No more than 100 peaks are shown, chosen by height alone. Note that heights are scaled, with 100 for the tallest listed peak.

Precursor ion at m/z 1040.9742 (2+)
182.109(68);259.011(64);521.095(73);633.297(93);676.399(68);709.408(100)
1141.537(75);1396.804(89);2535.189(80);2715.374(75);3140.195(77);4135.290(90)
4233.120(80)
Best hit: SSVPFDDVTM[Oxidation]YSVEYTPK, tentative, 60%
Measured neutral mass: 2079.934 Da
Explained peaks: 633.297 is b6

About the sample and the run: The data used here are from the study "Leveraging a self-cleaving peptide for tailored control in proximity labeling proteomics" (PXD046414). Material from Homo sapiens was analysed. Protein digestion was performed with trypsin. MS/MS acquired on Q Exactive HF. These are deconvoluted peaks, so an ion of higher charge, the precursor included, can appear at its 1+ m/z.